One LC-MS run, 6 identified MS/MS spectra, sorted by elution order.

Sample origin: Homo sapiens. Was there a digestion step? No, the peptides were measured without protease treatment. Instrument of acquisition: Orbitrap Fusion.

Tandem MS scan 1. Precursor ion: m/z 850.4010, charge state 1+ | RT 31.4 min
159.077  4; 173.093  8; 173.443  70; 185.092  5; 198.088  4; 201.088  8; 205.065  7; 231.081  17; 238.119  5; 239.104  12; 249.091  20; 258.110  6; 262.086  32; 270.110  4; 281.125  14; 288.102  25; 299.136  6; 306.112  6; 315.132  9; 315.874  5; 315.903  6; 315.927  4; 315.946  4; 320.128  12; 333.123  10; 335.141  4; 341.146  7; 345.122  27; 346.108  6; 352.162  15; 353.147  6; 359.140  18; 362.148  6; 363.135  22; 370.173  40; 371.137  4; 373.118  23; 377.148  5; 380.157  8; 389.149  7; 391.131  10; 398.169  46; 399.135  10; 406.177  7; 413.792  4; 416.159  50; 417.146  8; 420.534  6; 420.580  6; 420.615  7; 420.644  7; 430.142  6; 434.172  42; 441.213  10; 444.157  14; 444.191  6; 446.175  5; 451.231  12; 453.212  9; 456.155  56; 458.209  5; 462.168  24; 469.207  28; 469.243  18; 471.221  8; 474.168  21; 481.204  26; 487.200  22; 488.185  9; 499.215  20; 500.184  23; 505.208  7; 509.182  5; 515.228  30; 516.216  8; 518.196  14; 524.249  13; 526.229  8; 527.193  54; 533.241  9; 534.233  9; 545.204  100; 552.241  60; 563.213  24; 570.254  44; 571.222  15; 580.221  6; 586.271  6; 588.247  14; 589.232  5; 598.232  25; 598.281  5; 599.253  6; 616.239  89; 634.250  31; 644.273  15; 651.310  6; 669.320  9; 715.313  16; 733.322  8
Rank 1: AEGGM(ox)TAVV (0.99)
What each peak is:
545.20,b6-H2O
616.24,b7-H2O
398.17,b5-CH4SO
570.25,b7-CH4SO
434.17,a5
262.09,int. GGM(ox)
634.25,b7
288.10,int. GM(ox)T-H2O
563.21,b6
462.17,b5
363.14,int. GGM(ox)T
499.22,b6-CH4SO
715.31,b8-H2O
444.16,b5-H2O
320.13,int. M(ox)TA
391.13,int. EGGM(ox)
315.13,b4
669.32,b8-CH4SO
173.09,a2
201.09,b2
733.32,b8
258.11,b3
306.11,int. GM(ox)T
377.15,int. GM(ox)TA

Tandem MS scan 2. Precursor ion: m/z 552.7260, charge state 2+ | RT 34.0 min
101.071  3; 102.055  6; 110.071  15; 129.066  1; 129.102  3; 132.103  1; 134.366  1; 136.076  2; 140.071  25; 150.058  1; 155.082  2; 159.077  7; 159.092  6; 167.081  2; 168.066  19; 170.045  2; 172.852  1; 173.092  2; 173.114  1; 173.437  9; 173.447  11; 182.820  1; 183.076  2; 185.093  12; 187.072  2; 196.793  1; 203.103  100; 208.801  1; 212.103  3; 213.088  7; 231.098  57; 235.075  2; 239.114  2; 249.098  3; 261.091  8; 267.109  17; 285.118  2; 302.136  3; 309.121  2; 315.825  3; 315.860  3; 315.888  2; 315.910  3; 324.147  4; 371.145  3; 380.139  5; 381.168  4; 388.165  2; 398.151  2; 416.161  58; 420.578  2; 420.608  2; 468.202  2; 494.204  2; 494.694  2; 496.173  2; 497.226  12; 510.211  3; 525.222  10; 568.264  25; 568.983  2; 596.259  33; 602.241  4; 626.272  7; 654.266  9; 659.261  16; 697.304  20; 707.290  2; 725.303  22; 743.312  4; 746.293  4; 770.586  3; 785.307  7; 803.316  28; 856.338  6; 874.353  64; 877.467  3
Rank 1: TEAGSGWHEM (0.99)
What each peak is:
203.10,a2
874.35,y8
416.16,y3
231.10,b2
803.32,y7
267.11,int. HE
659.26,y5
110.07,H immonium
261.09,y2-H2O
785.31,y7-H2O
213.09,b2-H2O
102.06,E immonium
856.34,y8-H2O
159.09,W immonium
602.24,y4
746.29,y6
381.17,int. GWH
324.15,int. WH
510.21,int. GWHE
302.14,b3
249.10,int. HE-H2O
101.07,int. AG-CO
239.11,int. HE-CO
398.15,y3-H2O
468.20,int. SGWH
388.17,int. GSGW
150.06,y1
129.07,int. AG

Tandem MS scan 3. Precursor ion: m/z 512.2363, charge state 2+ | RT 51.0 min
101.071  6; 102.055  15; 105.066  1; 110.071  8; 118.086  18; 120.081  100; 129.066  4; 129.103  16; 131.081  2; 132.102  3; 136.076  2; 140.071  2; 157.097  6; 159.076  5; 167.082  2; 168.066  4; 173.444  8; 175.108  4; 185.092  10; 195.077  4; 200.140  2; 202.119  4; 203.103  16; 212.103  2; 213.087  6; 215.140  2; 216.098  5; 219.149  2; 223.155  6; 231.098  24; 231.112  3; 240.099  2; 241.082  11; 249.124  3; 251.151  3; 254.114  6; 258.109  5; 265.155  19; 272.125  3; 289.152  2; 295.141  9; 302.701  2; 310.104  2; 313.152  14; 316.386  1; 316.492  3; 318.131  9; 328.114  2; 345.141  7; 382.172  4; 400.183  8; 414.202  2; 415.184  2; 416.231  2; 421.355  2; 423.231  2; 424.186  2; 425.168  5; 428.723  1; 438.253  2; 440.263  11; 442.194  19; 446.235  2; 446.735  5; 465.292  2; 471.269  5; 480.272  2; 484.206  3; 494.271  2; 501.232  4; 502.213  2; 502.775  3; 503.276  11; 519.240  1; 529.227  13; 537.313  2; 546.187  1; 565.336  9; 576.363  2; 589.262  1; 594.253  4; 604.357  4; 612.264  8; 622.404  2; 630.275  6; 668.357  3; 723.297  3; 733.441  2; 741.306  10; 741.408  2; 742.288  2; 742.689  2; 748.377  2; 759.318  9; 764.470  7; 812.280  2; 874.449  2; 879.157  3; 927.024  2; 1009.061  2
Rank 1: TESPSQEFV (0.99)
What each peak is:
120.08,F immonium
231.10,b2
265.16,y2
442.19,int. PSQE
118.09,y1
203.10,a2
102.06,E immonium
313.15,int. PSQ
741.31,b7-H2O
295.14,int. PSQ-H2O
759.32,b7
318.13,b3
400.18,int. SPSQ
612.26,b6-H2O
345.14,int. SQE
630.28,b6
101.07,Q immonium
254.11,int. SPS-H2O
213.09,b2-H2O
272.13,int. SPS
484.21,b5-H2O
502.21,b5
742.29,b7-NH3
415.18,b4
589.26,int. PSQEF

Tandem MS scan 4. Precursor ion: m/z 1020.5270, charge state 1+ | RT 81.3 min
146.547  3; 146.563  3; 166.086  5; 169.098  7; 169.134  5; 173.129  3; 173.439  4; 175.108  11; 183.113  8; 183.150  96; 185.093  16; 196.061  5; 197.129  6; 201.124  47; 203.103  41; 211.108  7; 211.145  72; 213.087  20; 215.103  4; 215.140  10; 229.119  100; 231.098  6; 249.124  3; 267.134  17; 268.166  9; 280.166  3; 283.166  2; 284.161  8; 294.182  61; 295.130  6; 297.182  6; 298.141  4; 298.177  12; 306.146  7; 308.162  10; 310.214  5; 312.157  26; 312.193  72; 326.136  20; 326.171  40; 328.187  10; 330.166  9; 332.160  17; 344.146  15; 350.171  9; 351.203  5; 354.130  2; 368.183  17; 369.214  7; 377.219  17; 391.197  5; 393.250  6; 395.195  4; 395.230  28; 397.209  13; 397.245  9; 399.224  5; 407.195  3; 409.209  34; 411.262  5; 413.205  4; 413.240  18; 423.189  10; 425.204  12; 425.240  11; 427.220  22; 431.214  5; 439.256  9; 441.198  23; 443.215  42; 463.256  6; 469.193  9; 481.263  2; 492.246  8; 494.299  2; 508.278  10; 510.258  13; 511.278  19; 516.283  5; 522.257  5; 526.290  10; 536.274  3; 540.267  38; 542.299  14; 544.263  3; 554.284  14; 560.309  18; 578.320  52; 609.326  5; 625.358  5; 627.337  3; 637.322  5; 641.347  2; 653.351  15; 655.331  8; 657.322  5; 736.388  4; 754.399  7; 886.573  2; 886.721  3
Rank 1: VEVDPITTF (0.99)
What each peak is:
229.12,b2
312.19,int. PIT
294.18,int. PIT-H2O
578.32,y5
201.12,a2
443.22,b4
326.17,int. DPI
540.27,b5
312.16,int. VDP
441.20,int. EVDP
427.22,int. DPIT
326.14,int. EVD-H2O
413.24,int. PITT
560.31,y5-H2O
267.13,y2
368.18,y3
344.15,int. EVD
653.35,b6
425.20,b4-H2O
425.24,int. VDPI
328.19,b3
350.17,y3-H2O
754.40,b7
463.26,y4-H2O
625.36,a6
522.26,b5-H2O
166.09,y1
736.39,b7-H2O
249.12,y2-H2O
481.26,y4

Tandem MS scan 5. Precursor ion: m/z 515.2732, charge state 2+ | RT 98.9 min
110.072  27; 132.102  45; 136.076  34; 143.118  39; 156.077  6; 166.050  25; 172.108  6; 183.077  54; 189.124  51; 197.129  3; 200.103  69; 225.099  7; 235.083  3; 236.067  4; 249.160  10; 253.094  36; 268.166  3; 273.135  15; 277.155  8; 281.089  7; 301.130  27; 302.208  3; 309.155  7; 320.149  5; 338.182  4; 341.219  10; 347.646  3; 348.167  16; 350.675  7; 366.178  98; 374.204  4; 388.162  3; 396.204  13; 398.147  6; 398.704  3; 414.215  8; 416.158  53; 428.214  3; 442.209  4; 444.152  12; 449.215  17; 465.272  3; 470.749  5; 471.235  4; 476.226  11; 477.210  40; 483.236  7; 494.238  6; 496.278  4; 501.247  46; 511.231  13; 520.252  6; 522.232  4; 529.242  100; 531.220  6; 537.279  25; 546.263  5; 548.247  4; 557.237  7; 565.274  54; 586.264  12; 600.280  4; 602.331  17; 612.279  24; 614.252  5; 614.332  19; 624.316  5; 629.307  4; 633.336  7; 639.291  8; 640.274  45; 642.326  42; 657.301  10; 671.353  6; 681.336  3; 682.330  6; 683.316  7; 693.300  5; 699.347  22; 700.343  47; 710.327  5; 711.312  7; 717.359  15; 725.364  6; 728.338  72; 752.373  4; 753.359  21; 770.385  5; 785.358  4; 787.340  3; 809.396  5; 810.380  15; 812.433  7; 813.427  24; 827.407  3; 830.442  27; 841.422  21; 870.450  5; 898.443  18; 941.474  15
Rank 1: AQIDHYLGL (0.99)
What each peak is:
529.24,int. IDHY
366.18,int. IDH
728.34,b6
200.10,b2
565.27,b5
183.08,b2-NH3
416.16,int. DHY
189.12,y2
700.34,a6
132.10,y1
136.08,Y immonium
830.44,y7
110.07,H immonium
537.28,a5
813.43,a7
699.35,y6-H2O
841.42,b7
898.44,b8
602.33,y5
941.47,y8-NH3
717.36,y6
414.22,int. HYL
812.43,y7-H2O
711.31,b6-NH3
172.11,a2
494.24,int. QIDH
710.33,b6-H2O
470.75,y8-H2O^2
870.45,a8
471.24,int. HYLG
548.25,b5-NH3
465.27,y4
428.21,b4
302.21,y3

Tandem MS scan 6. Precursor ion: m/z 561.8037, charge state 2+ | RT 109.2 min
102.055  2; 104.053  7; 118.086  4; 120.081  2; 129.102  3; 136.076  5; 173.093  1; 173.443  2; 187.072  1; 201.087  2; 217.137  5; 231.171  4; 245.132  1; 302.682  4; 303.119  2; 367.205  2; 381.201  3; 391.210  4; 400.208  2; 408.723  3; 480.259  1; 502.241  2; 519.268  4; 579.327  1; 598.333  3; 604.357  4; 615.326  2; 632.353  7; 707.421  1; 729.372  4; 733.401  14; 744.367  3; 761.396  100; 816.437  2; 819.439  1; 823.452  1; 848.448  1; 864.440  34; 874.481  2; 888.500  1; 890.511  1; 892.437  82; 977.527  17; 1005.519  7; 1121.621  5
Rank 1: YARQLEMIV (0.99)
What each peak is:
761.40,b6
892.44,b7
864.44,a7
977.53,a8
733.40,a6
632.35,b5
104.05,M immonium
1005.52,b8
136.08,Y immonium
217.14,int. MI-CO
231.17,y2
391.21,b3
519.27,b4
118.09,y1
604.36,a5
744.37,b6-NH3
381.20,b6^2
502.24,b4-NH3
102.06,E immonium
615.33,b5-NH3
888.50,y7
245.13,int. MI